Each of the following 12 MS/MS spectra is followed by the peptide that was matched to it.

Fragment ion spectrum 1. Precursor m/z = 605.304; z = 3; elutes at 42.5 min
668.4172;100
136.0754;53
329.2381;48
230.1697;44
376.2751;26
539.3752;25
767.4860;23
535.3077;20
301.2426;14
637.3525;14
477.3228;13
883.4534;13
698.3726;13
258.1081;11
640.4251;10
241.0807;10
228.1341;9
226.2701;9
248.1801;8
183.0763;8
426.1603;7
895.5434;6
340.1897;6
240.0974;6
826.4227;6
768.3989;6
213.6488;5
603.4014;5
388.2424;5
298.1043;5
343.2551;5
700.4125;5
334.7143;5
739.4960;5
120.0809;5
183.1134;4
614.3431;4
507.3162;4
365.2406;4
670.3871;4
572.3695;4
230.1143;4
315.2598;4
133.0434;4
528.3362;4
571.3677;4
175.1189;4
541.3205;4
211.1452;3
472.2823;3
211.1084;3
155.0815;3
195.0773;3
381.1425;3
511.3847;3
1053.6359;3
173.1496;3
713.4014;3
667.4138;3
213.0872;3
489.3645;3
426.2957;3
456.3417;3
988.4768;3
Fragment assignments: y1 +K[TMT6plex] 376.28, y2 +T 477.32, y3 +C[Carbamidomethyl] 637.35, y4 +M 768.40, y6 +GY 988.48, b2 +[TMT6plex]-GT 388.24, b3 +F 535.31, b4 +Y 698.37, b5 +Q 826.42, b6 +G 883.45, a3 507.32, Imm-F 120.08, Imm-C(cam) 133.04, Imm-Y 136.08, cleaved tag 230.17
Match: [TMT6plex]-GTFYQGYMC[Carbamidomethyl]TK[TMT6plex]
Conf.: near certain, 99%
Also possible: nothing close
Mods: a TMT 6/10/11-plex tag on the N-terminus, carbamidomethylation on C9 and a TMT 6/10/11-plex tag on K11 | Chemical formula: C76[13C]8H126N16[15N]2O22S2 | Share of listed intensity explained: 35% | Protein: Guanine nucleotide exchange factor VAV2 (VAV2, P52735) | Taxon: Homo sapiens

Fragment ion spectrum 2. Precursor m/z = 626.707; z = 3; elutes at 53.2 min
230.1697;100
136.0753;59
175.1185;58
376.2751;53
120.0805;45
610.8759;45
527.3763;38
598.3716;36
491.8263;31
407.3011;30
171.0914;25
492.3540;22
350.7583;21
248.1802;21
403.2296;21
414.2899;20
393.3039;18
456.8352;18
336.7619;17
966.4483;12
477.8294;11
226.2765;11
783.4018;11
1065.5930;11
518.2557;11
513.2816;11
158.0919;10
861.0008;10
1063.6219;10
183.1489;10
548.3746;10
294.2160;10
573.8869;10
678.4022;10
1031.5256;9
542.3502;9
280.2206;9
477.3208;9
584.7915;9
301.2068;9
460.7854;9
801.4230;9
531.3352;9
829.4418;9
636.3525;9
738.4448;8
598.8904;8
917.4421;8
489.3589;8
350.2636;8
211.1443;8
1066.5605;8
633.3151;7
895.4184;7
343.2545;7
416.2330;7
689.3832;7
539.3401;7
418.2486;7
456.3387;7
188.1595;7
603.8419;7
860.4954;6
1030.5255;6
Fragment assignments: y1 +R 175.12, y3 +LD 403.23, y4 +D 518.26, y7 +YVD 895.42, y8 +A 966.45, b1++ +[TMT6plex]-K[TMT6plex] 294.22, b2++ +L 350.76, b3++ +I 407.30, b4++ +V 456.84, b5++ +A 492.35, b6++ +Y 573.89, b9++ +VDD 738.44, y1-NH3 158.09, Imm-Y 136.08, cleaved tag 230.17
Match: [TMT6plex]-K[TMT6plex]LIVAYVDDLDR
Conf.: near certain, 99%
Also possible: nothing close
Mods: a TMT 6/10/11-plex tag on the N-terminus and a TMT 6/10/11-plex tag on K1 | Chemical formula: C80[13C]8H146N18[15N]2O24 | Share of listed intensity explained: 37% | Protein: Transcription elongation regulator 1 (TCERG1, O14776) | Taxon: Homo sapiens

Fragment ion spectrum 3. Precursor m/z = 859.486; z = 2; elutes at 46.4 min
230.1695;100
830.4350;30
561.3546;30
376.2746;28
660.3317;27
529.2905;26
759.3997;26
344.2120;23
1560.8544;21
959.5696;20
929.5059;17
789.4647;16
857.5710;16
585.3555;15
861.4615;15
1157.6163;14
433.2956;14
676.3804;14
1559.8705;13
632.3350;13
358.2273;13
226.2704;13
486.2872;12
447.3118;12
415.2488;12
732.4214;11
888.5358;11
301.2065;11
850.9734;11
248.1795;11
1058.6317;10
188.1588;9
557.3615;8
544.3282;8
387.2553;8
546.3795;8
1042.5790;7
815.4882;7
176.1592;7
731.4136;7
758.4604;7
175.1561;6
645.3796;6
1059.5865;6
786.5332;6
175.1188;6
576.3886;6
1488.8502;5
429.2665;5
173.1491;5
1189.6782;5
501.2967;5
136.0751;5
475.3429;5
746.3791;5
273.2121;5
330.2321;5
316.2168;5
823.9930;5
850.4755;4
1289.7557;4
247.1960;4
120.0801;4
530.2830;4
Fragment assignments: y1 +K[TMT6plex] 376.27, y2 +G 433.30, y3 +Q 561.35, y4 +D 676.38, y5 +L 789.46, y6 +V 888.54, y7 +A 959.57, y8 +V 1058.63, y9 +M 1189.68, b1 +[TMT6plex]-N 344.21, b2 +A 415.25, b3 +N 529.29, b4 +M 660.33, b5 +V 759.40, b6 +A 830.44, b7 +V 929.51, b8 +L 1042.58, b9 +D 1157.62, y3-NH3 544.33, a1 316.22, a2 387.26, a3 501.30, a4 632.34, precursor-H2O++ 850.48, precursor-NH3++ 850.97, cleaved tag 230.17
Match: [TMT6plex]-NANMVAVLDQGK[TMT6plex]
Conf.: near certain, 99%
Also possible: nothing close
Mods: a TMT 6/10/11-plex tag on the N-terminus and a TMT 6/10/11-plex tag on K12 | Chemical formula: C68[13C]8H130N18[15N]2O22S | Share of listed intensity explained: 61% | Protein: ATP-binding cassette sub-family B member 10, mitochondrial (ABCB10, Q9NRK6) | Taxon: Homo sapiens

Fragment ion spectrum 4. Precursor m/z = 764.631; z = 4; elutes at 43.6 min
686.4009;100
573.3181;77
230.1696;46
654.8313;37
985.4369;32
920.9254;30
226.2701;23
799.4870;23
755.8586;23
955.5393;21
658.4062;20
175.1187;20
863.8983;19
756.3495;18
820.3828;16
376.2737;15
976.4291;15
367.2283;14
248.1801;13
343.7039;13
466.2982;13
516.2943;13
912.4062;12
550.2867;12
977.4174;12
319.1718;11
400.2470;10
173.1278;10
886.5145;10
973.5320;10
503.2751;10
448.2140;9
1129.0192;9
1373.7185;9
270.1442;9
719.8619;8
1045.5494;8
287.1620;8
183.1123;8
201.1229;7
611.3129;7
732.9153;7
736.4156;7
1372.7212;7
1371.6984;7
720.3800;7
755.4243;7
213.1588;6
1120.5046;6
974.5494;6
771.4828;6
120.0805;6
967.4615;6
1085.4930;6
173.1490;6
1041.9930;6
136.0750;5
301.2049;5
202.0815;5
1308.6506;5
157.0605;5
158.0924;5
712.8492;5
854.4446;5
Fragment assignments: y1 +R 175.12, y3 +GS 319.17, y4 +E 448.21, y7++ +AK[TMT6plex]E 503.28, y9++ +SE 611.31, y10 +S 1308.65, y10++ 654.83, y12++ +SD 755.86, y13++ +E 820.38, y14++ +S 863.90, y15++ +N 920.93, y16++ +E 985.44, y17++ +I 1041.99, y18++ +S 1085.49, y19++ +S 1129.02, b1 +[TMT6plex]-A 301.20, b3 +SQ 516.29, b4 +G 573.32, b5 +L 686.40, b6 +L 799.49, b7 +S 886.51, y1-NH3 158.09, y15-NH3++ 912.41, y16-H2O++ 976.43, y19-NH3++ 1120.50, b8-H2O 955.54, a5 658.41, int LS-CO 173.13, int LS-H2O 183.11, int LS 201.12, int NS 202.08, cleaved tag 230.17
Match: [TMT6plex]-ASQGLLSSIENSESDSSEAK[TMT6plex]EEGSR
Conf.: near certain, 99%
Also possible: nothing close
Mods: a TMT 6/10/11-plex tag on the N-terminus and a TMT 6/10/11-plex tag on K20 | Chemical formula: C118[13C]8H209N33[15N]2O52 | Share of listed intensity explained: 68% | Protein: Telomere-associated protein RIF1 (RIF1, Q5UIP0) | Taxon: Homo sapiens

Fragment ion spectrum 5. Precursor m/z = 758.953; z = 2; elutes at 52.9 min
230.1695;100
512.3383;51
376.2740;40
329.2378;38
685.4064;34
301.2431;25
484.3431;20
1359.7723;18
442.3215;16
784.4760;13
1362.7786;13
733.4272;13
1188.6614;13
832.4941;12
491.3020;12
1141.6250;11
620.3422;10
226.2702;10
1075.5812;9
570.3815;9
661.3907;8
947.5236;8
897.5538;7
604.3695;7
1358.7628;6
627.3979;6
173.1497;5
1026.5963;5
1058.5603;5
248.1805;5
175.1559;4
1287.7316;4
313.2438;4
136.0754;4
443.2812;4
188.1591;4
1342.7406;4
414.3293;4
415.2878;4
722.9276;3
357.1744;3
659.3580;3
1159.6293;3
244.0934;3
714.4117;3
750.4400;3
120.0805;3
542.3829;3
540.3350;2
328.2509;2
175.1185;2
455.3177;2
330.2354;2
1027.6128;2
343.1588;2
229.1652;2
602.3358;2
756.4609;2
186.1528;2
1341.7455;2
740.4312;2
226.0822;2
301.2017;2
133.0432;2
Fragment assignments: y1 +K[TMT6plex] 376.27, y2 +D 491.30, y3 +E 620.34, y4 +L 733.43, y5 +V 832.49, y6 +D 947.52, y7 +Q 1075.58, y8 +I 1188.66, b1 +[TMT6plex]-V 329.24, b2 +I 442.32, b3 +Q 570.38, b4 +D 685.41, b5 +V 784.48, b6 +L 897.55, b7 +E 1026.60, b8 +D 1141.63, y3-H2O 602.34, y7-NH3 1058.56, a1 301.24, a2 414.33, a3 542.38, precursor-NH3++ 750.44, int QD 244.09, int QDV 343.16, int IQD 357.17, cleaved tag 230.17
Match: [TMT6plex]-VIQDVLEDK[TMT6plex]
Conf.: near certain, 99%
Also possible: nothing close
Mods: a TMT 6/10/11-plex tag on the N-terminus and a TMT 6/10/11-plex tag on K9 | Chemical formula: C62[13C]8H119N13[15N]2O21 | Share of listed intensity explained: 64% | Protein: Ras GTPase-activating-like protein IQGAP3 (IQGAP3, Q86VI3) | Taxon: Homo sapiens

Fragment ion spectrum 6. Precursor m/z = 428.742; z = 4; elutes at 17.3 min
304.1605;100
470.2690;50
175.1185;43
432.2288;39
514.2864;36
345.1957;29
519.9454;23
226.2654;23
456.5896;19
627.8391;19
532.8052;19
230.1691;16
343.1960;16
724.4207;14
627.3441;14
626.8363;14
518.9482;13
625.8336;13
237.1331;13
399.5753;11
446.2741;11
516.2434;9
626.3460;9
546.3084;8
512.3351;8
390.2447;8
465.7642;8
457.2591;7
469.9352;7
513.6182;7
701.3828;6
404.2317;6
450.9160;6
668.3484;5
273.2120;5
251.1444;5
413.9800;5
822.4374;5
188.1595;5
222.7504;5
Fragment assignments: y1 +R 175.12, y2 +E 304.16, y4 +PD 516.24, y6++ +GK[TMT6plex] 465.76, y7++ +P 514.29, y10+++ +SPR 456.59, b1 +[TMT6plex]-D 345.20, b2 +S 432.23, b4++ +PR 343.20, b7+++ +PGK[TMT6plex] 399.58, b9+++ +PD 470.27, b4-NH3 668.35, b6-NH3 822.44, a2 404.23, int PGK[TMT6plex] 512.34, int PGK[TMT6plex]PD 724.42, cleaved tag 230.17
Match: [TMT6plex]-DSPRPGK[TMT6plex]PDER
Conf.: near certain, 99%
Also possible: nothing close
Mods: a TMT 6/10/11-plex tag on the N-terminus and a TMT 6/10/11-plex tag on K7 | Chemical formula: C67[13C]8H124N20[15N]2O23 | Share of listed intensity explained: 63% | Protein: RNA polymerase II subunit A C-terminal domain phosphatase (CTDP1, Q9Y5B0) | Taxon: Homo sapiens

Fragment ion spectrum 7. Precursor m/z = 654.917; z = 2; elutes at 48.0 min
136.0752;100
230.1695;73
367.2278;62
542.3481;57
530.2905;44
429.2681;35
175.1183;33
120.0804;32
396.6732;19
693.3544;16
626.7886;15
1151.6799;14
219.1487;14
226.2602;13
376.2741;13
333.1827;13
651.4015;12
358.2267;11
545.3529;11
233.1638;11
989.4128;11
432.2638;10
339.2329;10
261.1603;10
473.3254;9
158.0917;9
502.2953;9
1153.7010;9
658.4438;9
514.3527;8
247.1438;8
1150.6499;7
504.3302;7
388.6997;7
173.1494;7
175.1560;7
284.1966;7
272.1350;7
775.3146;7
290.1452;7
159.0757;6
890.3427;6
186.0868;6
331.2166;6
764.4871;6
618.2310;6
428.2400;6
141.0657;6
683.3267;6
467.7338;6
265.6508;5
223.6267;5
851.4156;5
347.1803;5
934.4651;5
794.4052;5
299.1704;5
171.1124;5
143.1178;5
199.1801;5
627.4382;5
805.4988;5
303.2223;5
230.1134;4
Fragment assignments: y1 +K[TMT6plex] 376.27, y2 +Q 504.33, y3 +F 651.40, y4 +L 764.49, b1 +[TMT6plex]-T 331.22, b2 +T 432.26, b3 +L 545.35, b5 +LF 805.50, a1 303.22, Imm-F 120.08, cleaved tag 230.17
Match: [TMT6plex]-TTLLFQK[TMT6plex]
Conf.: very likely, 90%
Also possible: nothing close
Mods: a TMT 6/10/11-plex tag on the N-terminus and a TMT 6/10/11-plex tag on K7 | Chemical formula: C56[13C]8H107N11[15N]2O15 | Share of listed intensity explained: 20% | Protein: Proto-oncogene c-Rel (REL, Q04864) | Taxon: Homo sapiens

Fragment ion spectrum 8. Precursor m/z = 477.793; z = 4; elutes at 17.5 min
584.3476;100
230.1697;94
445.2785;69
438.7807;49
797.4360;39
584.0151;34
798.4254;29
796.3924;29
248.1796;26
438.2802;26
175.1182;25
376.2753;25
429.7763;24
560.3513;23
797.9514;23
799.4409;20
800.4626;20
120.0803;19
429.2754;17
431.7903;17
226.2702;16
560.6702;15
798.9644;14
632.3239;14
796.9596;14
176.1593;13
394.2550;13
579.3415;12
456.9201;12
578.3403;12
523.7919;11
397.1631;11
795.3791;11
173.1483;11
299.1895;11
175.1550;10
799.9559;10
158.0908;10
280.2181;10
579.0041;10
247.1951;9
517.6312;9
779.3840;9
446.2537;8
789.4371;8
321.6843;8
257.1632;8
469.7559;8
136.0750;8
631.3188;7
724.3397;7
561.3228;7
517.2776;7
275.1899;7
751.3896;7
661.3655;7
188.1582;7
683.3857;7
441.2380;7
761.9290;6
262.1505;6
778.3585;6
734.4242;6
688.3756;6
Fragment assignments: y1 +K[TMT6plex] 376.28, y3++ +K[TMT6plex]E 431.79, y6++ +SGD 561.32, y8++ +AE 661.37, y8+++ 441.24, b3++ +[TMT6plex]-K[TMT6plex]AE 394.26, b6++ +SGD 523.79, cleaved tag 230.17
Match: [TMT6plex]-K[TMT6plex]AESGDK[TMT6plex]EK[TMT6plex]
Conf.: very likely, 90%
Also possible: nothing close
Mods: a TMT 6/10/11-plex tag on the N-terminus, a TMT 6/10/11-plex tag on K1, a TMT 6/10/11-plex tag on K7 and a TMT 6/10/11-plex tag on K9 | Chemical formula: C72[13C]16H150N16[15N]4O25 | Share of listed intensity explained: 16% | Protein: SAFB-like transcription modulator (SLTM, Q9NWH9) | Taxon: Homo sapiens

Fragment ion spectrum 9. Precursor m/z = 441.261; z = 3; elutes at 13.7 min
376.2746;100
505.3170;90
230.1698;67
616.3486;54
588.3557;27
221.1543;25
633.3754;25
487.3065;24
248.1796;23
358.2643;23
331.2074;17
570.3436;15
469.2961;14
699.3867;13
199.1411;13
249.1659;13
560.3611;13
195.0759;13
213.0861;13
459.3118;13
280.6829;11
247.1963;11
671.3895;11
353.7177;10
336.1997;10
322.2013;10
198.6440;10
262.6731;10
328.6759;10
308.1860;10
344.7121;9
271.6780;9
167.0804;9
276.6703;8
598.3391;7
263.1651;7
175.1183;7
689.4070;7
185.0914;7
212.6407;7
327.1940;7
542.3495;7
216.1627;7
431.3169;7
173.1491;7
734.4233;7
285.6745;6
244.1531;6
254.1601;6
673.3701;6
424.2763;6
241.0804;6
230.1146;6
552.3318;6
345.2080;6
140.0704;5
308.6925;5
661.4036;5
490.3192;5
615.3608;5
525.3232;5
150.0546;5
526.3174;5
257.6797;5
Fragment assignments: y1 +K[TMT6plex] 376.27, y2 +E 505.32, y5 +GAT 734.42, b4 588.36, y1-H2O 358.26, y2-H2O 487.31, y2-H2O++ 244.15, b4-H2O 570.34, a4 560.36, int GAT 230.11, cleaved tag 230.17
Match: [TMT6plex]-TSVAGATEK[TMT6plex]
Conf.: very likely, 90%
Also possible: nothing close
Mods: a TMT 6/10/11-plex tag on the N-terminus and a TMT 6/10/11-plex tag on K9 | Chemical formula: C51[13C]8H102N12[15N]2O19 | Share of listed intensity explained: 41% | Protein: APC membrane recruitment protein 1 (AMER1, Q5JTC6) | Taxon: Homo sapiens

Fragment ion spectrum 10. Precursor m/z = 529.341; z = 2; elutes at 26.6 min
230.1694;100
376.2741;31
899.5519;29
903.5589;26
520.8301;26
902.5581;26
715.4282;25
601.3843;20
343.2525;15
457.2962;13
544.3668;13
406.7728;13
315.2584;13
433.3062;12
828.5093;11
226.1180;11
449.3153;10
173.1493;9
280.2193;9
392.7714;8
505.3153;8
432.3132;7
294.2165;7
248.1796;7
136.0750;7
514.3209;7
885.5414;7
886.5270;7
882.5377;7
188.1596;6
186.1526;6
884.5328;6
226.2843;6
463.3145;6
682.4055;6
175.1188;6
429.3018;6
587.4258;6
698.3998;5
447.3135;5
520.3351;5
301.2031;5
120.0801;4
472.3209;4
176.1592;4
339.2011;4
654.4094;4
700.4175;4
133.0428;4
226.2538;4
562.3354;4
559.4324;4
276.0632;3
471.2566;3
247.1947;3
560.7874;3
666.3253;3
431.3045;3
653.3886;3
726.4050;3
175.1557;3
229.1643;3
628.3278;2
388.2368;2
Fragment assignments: y1 +K[TMT6plex] 376.27, y2 +A 447.31, y3 +P 544.37, y4 +G 601.38, b1 +[TMT6plex]-A 301.20, b3 +VG 457.30, b4 +G 514.32, b6 +PA 682.41, a3 429.30, a6 654.41, precursor-H2O++ 520.34, precursor-NH3++ 520.83, int GPA 226.12, cleaved tag 230.17
Match: [TMT6plex]-AVGGPAK[TMT6plex]
Conf.: near certain, 98%
Also possible: nothing close
Mods: a TMT 6/10/11-plex tag on the N-terminus and a TMT 6/10/11-plex tag on K7 | Chemical formula: C42[13C]8H86N10[15N]2O12 | Share of listed intensity explained: 40% | Protein: Mediator of DNA damage checkpoint protein 1 (MDC1, Q14676) | Taxon: Homo sapiens

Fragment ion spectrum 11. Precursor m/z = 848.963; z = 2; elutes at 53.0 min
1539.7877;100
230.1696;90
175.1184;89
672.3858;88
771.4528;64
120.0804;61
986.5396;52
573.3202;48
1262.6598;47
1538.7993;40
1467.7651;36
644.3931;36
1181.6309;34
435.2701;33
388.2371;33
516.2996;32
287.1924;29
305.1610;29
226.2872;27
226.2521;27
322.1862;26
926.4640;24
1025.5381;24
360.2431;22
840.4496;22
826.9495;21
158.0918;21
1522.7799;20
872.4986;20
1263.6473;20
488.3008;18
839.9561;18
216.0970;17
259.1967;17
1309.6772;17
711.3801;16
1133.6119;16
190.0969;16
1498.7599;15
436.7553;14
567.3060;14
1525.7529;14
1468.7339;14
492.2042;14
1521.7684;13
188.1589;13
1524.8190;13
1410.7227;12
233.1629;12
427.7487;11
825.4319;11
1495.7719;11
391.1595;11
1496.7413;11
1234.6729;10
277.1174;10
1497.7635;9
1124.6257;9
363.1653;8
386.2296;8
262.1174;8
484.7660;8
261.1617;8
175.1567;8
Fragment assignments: y1 +R 175.12, y2 +F 322.19, y3 +I 435.27, y5 +FE 711.38, y6 +N 825.43, y7 +T 926.46, y8 +V 1025.54, y9 +V 1124.63, y10 +G 1181.63, y11 +Q 1309.68, y12 +T 1410.72, b1 +[TMT6plex]-G 287.19, b2 +T 388.24, b3 +Q 516.30, b4 +G 573.32, b5 +V 672.39, b6 +V 771.45, b7 +T 872.50, b8 +N 986.54, b9 +F 1133.61, b10 +E 1262.66, b12 +IF 1522.78, y1-NH3 158.09, y2-NH3 305.16, a1 259.20, a2 360.24, a3 488.30, a5 644.39, precursor-H2O++ 839.96, precursor-NH3++ 840.45, int TN 216.10, int NF 262.12, int FE 277.12, int TNF 363.17, int NFE 391.16, int TNFE 492.20, Imm-F 120.08, cleaved tag 230.17
Match: [TMT6plex]-GTQGVVTNFEIFR
Conf.: near certain, 99%
Also possible: nothing close
Mods: a TMT 6/10/11-plex tag on the N-terminus | Chemical formula: C74[13C]4H122N19[15N]O22 | Share of listed intensity explained: 70% | Protein: Eukaryotic translation initiation factor 3 subunit B (EIF3B, P55884) | Taxon: Homo sapiens

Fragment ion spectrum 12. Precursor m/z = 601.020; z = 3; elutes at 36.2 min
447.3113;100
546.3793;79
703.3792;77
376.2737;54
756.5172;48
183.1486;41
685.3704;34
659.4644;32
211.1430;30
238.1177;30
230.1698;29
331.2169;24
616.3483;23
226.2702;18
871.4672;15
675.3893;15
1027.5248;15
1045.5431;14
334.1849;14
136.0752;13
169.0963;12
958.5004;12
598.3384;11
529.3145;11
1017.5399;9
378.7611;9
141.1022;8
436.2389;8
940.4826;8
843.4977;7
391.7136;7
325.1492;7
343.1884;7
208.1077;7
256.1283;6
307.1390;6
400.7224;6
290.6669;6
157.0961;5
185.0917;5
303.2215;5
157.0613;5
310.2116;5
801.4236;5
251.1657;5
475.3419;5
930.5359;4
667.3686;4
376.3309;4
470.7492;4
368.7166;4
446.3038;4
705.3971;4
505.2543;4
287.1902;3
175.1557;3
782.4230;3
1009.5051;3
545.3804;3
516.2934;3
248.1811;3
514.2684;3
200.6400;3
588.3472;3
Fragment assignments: y1 +K[TMT6plex] 376.27, y2 +A 447.31, y3 +V 546.38, y4 +L 659.46, y5 +P 756.52, y5++ 378.76, b1 +[TMT6plex]-T 331.22, b3 +PT 529.31, b4 +S 616.35, b5 +S 703.38, b7 +PA 871.47, b8 +S 958.50, b4-H2O 598.34, b5-H2O 685.37, b6-H2O 782.42, b8-H2O 940.48, b9-H2O 1027.52, a1 303.22, a5 675.39, int PA-CO 141.10, int SP-CO 157.10, int PA 169.10, int PL-CO 183.15, int SP 185.09, int PL 211.14, int SPA-H2O 238.12, int SPA 256.13, int PLV 310.21, cleaved tag 230.17
Match: [TMT6plex]-TPTSSPASSPLVAK[TMT6plex]
Conf.: near certain, 99%
Also possible: nothing close
Mods: a TMT 6/10/11-plex tag on the N-terminus and a TMT 6/10/11-plex tag on K14 | Chemical formula: C74[13C]8H139N17[15N]2O25 | Share of listed intensity explained: 78% | Protein: Ribosomal RNA processing protein 1 homolog B (RRP1B, Q14684) | Taxon: Homo sapiens

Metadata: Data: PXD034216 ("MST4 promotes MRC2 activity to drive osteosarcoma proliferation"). Sample: Homo sapiens. The proteins underwent trypsin digestion. Tandem mass spectra were obtained on Orbitrap Fusion by means of HCD fragmentation.